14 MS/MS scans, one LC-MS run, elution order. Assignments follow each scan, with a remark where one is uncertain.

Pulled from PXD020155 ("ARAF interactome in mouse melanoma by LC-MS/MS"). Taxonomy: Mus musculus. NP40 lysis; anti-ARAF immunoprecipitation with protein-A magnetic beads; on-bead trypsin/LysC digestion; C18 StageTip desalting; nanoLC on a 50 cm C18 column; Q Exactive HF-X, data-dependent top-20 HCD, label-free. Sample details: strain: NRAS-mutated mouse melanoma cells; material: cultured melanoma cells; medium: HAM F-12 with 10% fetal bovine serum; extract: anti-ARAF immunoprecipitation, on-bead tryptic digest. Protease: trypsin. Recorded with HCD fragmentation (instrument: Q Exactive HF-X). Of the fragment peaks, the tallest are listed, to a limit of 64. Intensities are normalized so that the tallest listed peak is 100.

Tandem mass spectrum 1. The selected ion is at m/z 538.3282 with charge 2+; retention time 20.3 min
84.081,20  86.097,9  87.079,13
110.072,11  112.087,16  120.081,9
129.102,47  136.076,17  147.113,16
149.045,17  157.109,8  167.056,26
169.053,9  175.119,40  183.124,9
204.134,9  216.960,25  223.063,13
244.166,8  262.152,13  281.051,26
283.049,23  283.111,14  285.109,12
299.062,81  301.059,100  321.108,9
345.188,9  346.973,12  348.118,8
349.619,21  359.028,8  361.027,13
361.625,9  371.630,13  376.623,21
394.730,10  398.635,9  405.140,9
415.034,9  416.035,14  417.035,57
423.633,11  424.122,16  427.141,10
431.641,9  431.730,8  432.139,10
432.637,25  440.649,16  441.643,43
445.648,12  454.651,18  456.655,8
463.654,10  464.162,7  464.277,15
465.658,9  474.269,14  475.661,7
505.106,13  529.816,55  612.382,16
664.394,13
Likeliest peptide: RVAHPVQLR
Assignment confidence: probable
PTMs: none; Monoisotopic mass: 1074.6410 Da; Share of listed intensity explained: 15%; Order not fixed by the main ion series: R1-H4, P5-Q7
Fragment ions:
529.816 parent-NH3++
175.119 y1
112.087 Imm-R-NH3
612.382 y5
464.277 b4
110.072 Imm-H
394.730 b7++
86.097 Imm-L/I
157.109 y1-H2O

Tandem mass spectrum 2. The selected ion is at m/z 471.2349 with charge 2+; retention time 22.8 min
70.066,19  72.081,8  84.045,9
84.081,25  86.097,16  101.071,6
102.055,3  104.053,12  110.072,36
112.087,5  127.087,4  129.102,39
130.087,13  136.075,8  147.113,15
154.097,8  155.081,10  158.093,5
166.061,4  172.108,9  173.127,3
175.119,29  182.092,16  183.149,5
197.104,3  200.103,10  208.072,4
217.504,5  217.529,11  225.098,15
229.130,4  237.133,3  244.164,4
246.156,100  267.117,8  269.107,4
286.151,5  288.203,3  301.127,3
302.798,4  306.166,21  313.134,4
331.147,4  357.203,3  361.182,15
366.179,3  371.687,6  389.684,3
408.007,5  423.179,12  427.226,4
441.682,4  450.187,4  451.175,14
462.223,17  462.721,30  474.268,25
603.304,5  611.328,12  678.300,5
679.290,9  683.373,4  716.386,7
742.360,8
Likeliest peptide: QAMHLDAR
Assignment confidence: secure
PTMs: none; Monoisotopic mass: 940.4549 Da; Share of listed intensity explained: 61%; Order not fixed by the main ion series: Q1-A2
Fragment ions:
246.156 y2
110.072 Imm-H
462.721 parent-NH3++
175.119 y1
474.268 y4
306.166 y5++
462.223 parent-H2O++
86.097 Imm-L/I
182.092 b2-H2O
361.182 y3
451.175 b4-NH3
104.053 Imm-M
611.328 y5
200.103 b2
172.108 a2
679.290 b6-NH3
84.045 Imm-Q-NH3
742.360 y6
371.687 y6++
101.071 a1
112.087 Imm-R-NH3
678.300 b6-H2O
158.093 y1-NH3
450.187 b4-H2O
313.134 b3-H2O
331.147 b3
229.130 y2-NH3
269.107 int. MH
366.179 int. HLD

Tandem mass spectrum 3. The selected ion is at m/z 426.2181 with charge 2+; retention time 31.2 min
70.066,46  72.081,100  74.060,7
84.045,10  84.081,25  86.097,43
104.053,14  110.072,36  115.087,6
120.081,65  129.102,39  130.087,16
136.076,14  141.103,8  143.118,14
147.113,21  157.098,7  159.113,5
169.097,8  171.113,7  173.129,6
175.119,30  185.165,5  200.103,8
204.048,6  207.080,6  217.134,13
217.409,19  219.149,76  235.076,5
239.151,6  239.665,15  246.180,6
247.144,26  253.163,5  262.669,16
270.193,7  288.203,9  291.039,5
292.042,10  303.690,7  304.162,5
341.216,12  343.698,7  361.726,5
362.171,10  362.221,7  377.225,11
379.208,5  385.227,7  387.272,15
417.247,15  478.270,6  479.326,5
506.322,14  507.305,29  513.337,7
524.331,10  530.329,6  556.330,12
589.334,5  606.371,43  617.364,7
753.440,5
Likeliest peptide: M[+15.9949]SSLLER
Assignment confidence: probable
PTMs: oxidation on M1; Monoisotopic mass: 850.4219 Da; Share of listed intensity explained: 14%; Order not fixed by the main ion series: M1-S2
Fragment ions:
86.097 Imm-L/I
175.119 y1
417.247 y3
104.053 Imm-M
84.045 Imm-E-H2O
343.698 y6-H2O++
617.364 y5
207.080 a2
530.329 y4
304.162 y2
235.076 b2

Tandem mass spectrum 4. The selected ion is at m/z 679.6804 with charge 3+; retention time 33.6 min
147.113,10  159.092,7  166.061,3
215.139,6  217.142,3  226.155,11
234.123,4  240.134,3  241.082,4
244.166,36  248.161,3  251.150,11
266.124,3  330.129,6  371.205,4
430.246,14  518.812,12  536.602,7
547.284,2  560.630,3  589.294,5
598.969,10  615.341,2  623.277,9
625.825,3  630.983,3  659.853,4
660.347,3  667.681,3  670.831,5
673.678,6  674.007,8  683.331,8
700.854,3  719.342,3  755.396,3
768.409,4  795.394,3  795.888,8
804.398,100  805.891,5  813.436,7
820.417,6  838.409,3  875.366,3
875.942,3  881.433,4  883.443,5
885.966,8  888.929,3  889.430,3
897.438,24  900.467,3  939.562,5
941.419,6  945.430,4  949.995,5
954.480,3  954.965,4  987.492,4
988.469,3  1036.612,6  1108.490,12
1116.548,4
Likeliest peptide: IEDRGNLRNIHSSDWPK
Assignment confidence: probable
PTMs: none; Monoisotopic mass: 2036.0188 Da; Share of listed intensity explained: 57%; Order not fixed by the main ion series: I1-E2, R4-H11, S12-D14
Fragment ions:
804.398 b14++
244.166 y2
897.438 b15++
430.246 y3
251.150 int. IH
226.155 y2-H2O
147.113 y1
598.969 y15+++
795.888 b14-NH3++
674.007 parent-NH3+++
159.092 Imm-W
215.139 a2
673.678 parent-H2O+++
659.853 b11++
560.630 y14+++
795.394 b14-H2O++
889.430 b15-NH3++ isotope
719.342 y6
888.929 b15-NH3++

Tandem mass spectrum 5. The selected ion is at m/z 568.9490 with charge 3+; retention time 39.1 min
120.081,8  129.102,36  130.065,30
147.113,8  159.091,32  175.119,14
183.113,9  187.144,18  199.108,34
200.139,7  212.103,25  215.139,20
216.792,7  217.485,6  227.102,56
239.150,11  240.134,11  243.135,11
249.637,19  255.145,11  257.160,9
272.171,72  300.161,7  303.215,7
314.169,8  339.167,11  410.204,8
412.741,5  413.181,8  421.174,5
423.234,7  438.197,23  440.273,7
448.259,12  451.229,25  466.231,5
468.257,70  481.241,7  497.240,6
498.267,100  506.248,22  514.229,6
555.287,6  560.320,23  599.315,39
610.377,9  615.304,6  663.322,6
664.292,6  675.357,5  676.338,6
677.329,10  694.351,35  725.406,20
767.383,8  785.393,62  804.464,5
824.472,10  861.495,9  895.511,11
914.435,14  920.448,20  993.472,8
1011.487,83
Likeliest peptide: KQPNPEPEWTPEPR
Assignment confidence: secure
PTMs: none; Monoisotopic mass: 1703.8267 Da; Share of listed intensity explained: 73%; Order not fixed by the main ion series: K1-Q2, P3-N4, P5-E6, P11-E12
Fragment ions:
498.267 y4
1011.487 y8
272.171 y2
468.257 b4
785.393 y6
227.102 int. PE
599.315 y5
694.351 b6
199.108 int. TP
159.091 Imm-W
451.229 b4-NH3
212.103 int. PN
438.197 int. PNPE
506.248 y8++
920.448 b8
249.637 y4++
914.435 y7
175.119 y1
339.167 b6-NH3++
255.145 y2-NH3
239.150 b2-H2O
240.134 b2-NH3
677.329 b6-NH3
257.160 b2
413.181 int. PEW
993.472 y8-H2O
767.383 y6-H2O
120.081 b2-H2O++
300.161 y5++
481.241 y4-NH3
497.240 y8-H2O++
676.338 b6-H2O
664.292 int. PNPEPE
514.229 int. PEWT

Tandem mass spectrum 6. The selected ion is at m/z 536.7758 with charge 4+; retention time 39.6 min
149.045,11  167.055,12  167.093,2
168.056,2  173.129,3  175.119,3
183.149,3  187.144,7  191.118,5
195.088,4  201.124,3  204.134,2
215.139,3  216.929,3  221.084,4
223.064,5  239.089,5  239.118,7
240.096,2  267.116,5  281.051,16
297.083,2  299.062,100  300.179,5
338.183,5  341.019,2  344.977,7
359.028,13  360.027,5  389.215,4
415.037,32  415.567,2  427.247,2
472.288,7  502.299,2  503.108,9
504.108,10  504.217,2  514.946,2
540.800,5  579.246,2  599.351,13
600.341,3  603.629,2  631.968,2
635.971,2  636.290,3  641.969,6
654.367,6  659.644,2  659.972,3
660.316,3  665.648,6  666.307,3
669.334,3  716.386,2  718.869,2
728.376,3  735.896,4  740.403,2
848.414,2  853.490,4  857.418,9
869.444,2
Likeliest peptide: THVMSEDKNDFLKPIANGK
Assignment confidence: probable
PTMs: none; Monoisotopic mass: 2143.0732 Da; Share of listed intensity explained: 9%; Order not fixed by the main ion series: T1-V3, M4-D10, F11-K13, A16-N17, G18-K19
Fragment ions:
599.351 y6
338.183 b3
300.179 y6++
389.215 y4
869.444 b15-H2O++
502.299 y5
204.134 y2
579.246 b10++

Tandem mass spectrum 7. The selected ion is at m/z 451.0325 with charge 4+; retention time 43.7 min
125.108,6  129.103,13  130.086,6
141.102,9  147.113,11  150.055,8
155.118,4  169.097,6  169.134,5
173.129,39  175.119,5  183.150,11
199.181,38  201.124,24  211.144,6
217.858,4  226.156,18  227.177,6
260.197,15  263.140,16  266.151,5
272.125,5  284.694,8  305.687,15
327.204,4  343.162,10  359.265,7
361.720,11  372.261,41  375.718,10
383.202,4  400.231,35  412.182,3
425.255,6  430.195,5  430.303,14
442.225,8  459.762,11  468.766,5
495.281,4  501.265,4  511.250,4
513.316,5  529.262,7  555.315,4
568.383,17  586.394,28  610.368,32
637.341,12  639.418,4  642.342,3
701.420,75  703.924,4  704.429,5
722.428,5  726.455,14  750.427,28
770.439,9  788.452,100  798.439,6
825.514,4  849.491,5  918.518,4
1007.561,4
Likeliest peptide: LIPAPRGTGIVSAPVPKK
Assignment confidence: probable
PTMs: none; Monoisotopic mass: 1800.0985 Da; Share of listed intensity explained: 20%; Order not fixed by the main ion series: P3-A4, P5-I10, P14-V15, P16-K17
Fragment ions:
372.261 y3
199.181 a2
568.383 y5
726.455 y7
129.103 y1-H2O
147.113 y1
284.694 y5++
227.177 b2
130.086 y1-NH3
704.429 y14++ isotope
639.418 y6
703.924 y14++
825.514 y8
Likely co-fragmented peptide: LSDGVAVLK (2+), giving b2 201.124, y2 260.197, y3 359.265, y4 430.303, y6 586.394, b7 642.342, y7 701.420, y8 788.452

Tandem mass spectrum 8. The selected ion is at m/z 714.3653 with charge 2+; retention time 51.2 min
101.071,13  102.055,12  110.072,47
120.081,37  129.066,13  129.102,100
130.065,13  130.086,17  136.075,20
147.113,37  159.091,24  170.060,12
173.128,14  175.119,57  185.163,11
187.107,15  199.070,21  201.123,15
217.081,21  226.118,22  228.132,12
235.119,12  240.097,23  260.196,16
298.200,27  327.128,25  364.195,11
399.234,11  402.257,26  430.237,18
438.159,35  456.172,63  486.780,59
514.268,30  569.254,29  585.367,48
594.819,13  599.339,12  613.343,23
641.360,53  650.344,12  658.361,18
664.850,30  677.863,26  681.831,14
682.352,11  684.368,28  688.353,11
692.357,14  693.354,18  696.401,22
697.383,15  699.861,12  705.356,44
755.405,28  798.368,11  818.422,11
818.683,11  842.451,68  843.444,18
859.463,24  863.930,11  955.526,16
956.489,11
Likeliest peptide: [-17.0265]-QQSEISAAVERAR
Assignment confidence: secure
PTMs: cyclisation to pyroglutamate on the N-terminus; Monoisotopic mass: 1426.7165 Da; Share of listed intensity explained: 44%; Order not fixed by the main ion series: Q1-Q2, S6-A8, V9-E10, R11-A12
Fragment ions:
842.451 y8-NH3
456.172 b4
486.780 y9++
175.119 y1
705.356 parent-H2O++
438.159 b4-H2O
514.268 y4-NH3
569.254 b5
755.405 y7-NH3
402.257 y3
327.128 b3
859.463 y8
240.097 b2
613.343 y5-NH3
199.070 int. SE-H2O
217.081 int. SE
430.237 y8++
955.526 y9-NH3
201.123 int. IS
173.128 int. IS-CO
101.071 Imm-Q
594.819 y11++
102.055 Imm-E
798.368 b8

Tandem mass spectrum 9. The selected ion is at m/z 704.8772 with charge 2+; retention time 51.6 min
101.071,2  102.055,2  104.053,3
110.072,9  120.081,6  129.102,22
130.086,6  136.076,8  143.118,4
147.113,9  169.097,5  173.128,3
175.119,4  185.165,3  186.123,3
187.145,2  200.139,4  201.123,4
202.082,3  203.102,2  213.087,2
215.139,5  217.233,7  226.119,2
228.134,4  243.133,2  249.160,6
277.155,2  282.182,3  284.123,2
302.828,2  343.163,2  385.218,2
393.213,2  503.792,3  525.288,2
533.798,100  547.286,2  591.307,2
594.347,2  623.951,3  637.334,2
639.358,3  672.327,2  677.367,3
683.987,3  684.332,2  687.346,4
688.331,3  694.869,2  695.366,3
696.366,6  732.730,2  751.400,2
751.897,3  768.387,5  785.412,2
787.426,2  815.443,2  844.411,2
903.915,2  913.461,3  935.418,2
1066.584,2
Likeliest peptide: NLDPALPGRWGGR
Assignment confidence: favoured
Fragment ions:
533.798 y10++
696.366 parent-NH3++
768.387 y7-NH3
169.097 int. PA
200.139 a2
175.119 y1
228.134 b2
282.182 int. PAL
343.163 b3
785.412 y7
1066.584 y10
525.288 y10-NH3++
591.307 y11++
213.087 int. DP
393.213 y7++
284.123 int. DPA

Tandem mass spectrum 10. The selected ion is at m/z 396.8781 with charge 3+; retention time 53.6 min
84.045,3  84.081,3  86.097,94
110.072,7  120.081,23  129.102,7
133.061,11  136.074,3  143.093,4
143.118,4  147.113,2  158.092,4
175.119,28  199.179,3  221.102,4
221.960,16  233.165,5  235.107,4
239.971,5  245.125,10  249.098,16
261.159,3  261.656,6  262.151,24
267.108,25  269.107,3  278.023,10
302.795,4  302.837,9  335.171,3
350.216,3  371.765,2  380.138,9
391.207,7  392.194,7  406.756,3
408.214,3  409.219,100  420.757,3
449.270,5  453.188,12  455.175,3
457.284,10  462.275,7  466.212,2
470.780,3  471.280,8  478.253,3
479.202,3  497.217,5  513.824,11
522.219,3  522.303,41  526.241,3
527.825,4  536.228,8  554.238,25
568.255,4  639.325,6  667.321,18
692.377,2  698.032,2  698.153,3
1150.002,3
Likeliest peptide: EHMVGIIFSR
Assignment confidence: secure
PTMs: none; Monoisotopic mass: 1187.6121 Da; Share of listed intensity explained: 72%; Order not fixed by the main ion series: E1-H2, M3-V4
Fragment ions:
409.219 y3
86.097 Imm-L/I
522.303 y4
175.119 y1
554.238 b5
267.108 b2
262.151 y2
120.081 Imm-F
667.321 b6
249.098 b2-H2O
245.125 y2-NH3
380.138 b3-H2O
536.228 b5-H2O
392.194 y3-NH3
110.072 Imm-H
391.207 y3-H2O
639.325 a6
261.656 y4++
233.165 int. IF-CO
497.217 b4
158.092 y1-NH3
235.107 int. FS
261.159 int. IF
526.241 a5
479.202 b4-H2O
84.045 Imm-E-H2O
269.107 int. HM

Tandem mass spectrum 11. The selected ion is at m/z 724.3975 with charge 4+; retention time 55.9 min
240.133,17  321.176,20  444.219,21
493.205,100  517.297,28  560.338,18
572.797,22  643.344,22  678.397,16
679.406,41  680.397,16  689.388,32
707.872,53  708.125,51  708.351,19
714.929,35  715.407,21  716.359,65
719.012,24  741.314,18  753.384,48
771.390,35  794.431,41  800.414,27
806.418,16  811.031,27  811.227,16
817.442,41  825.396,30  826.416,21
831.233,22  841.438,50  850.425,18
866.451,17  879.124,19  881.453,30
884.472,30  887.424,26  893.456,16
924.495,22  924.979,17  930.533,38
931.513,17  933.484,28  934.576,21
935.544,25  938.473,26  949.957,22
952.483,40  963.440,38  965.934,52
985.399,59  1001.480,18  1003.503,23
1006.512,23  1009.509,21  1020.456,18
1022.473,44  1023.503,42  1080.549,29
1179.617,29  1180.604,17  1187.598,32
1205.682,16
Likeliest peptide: AVEMHSAVIAAVKPLSSSSVLQESPTKK
Assignment confidence: probable
PTMs: none; Monoisotopic mass: 2893.5583 Da; Share of listed intensity explained: 23%; Order not fixed by the main ion series: A1-V8, P14-S19, S24-K28
Fragment ions:
817.442 y7
794.431 y15++
930.533 y8
689.388 y6
825.396 b8
881.453 b18-NH3++
1179.617 b12
1080.549 b11
933.484 b19++
800.414 y7-NH3
938.473 b9
924.495 b19-H2O++
1009.509 b10
560.338 y5
924.979 b19-NH3++

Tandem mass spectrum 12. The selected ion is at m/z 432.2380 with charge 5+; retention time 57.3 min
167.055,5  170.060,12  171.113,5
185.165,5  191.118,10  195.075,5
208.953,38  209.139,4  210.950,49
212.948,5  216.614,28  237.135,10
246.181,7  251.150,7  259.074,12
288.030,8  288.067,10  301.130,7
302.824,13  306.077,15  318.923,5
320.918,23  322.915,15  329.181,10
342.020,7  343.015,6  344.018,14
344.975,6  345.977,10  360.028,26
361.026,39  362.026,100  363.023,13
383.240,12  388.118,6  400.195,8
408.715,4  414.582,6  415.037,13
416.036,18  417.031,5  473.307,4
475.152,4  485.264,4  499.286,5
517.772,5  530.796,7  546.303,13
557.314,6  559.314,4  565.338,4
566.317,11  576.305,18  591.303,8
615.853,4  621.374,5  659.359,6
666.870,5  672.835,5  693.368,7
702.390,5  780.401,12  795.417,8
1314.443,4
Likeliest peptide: FAVLHGEAPRISVSFYHVK
Assignment confidence: probable
PTMs: none; Monoisotopic mass: 2156.1531 Da; Share of listed intensity explained: 13%; Order not fixed by the main ion series: F1-L4, G6-E7, P9-V13, V18-K19
Fragment ions:
576.305 y15+++
546.303 y4
780.401 y6
383.240 y3
191.118 a2
795.417 y14++
693.368 y5
246.181 y2
702.390 y12++
666.870 y11++

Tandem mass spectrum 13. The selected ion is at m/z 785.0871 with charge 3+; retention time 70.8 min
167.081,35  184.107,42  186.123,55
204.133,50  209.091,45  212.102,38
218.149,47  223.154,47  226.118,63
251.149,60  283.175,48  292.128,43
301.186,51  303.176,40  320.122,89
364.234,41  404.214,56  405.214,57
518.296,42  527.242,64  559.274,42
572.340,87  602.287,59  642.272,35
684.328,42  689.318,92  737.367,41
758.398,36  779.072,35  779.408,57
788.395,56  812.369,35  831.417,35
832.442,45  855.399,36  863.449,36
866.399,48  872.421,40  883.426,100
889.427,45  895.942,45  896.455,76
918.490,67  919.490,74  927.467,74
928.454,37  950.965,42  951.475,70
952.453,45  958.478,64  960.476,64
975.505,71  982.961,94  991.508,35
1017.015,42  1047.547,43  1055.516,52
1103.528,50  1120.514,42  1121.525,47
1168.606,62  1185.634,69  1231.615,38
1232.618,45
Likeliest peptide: QMLGERLFPLIQAM[+15.9949]HPSLAGK
Assignment confidence: probable
PTMs: oxidation on M14; Monoisotopic mass: 2352.2446 Da; Share of listed intensity explained: 20%; Order not fixed by the main ion series: Q1-F8, P9-L10, A13-H15, P16-A19, G20-K21
Fragment ions:
572.340 y6
927.467 y9
975.505 b8
1185.634 b10
958.478 b8-NH3
1168.606 y11
779.408 parent-NH3+++
186.123 y2-H2O
1055.516 y10
204.133 y2
779.072 parent-H2O+++

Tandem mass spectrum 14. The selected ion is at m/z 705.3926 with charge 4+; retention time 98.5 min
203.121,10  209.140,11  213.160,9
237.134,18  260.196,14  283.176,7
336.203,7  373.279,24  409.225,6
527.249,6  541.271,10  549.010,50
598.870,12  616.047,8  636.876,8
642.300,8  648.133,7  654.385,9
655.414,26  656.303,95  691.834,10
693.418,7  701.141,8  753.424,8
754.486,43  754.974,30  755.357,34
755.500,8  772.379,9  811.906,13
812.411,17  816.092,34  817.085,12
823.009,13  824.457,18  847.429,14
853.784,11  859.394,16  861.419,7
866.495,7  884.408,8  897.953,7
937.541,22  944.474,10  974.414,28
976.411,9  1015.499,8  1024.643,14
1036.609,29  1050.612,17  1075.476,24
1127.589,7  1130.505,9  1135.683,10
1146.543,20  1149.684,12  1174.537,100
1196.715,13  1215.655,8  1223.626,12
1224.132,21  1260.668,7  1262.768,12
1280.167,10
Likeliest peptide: DDIMRLDDTVHVVIATPGRILDLIK
Assignment confidence: probable
PTMs: none; Monoisotopic mass: 2817.5422 Da; Share of listed intensity explained: 66%; Order not fixed by the main ion series: D1-D7, P17-D22, I24-K25
Fragment ions:
1174.537 b10
656.303 b11++
549.010 y15+++
754.486 y14++
816.092 b22+++
755.357 b13++
974.414 b8
655.414 y12++
1075.476 b9
373.279 y3
1224.132 b22++ isotope
1146.543 a10
237.134 int. VH
812.411 b14++ isotope
859.394 b7
260.196 y2
847.429 b15++
1024.643 y9
823.009 y15++
811.906 b14++
1196.715 y11
598.870 y11++
1223.626 b22++
853.784 b23+++
209.140 int. VH-CO
1280.167 b23++
213.160 int. VI
701.141 parent-NH3++++
336.203 int. VHV
897.953 b16++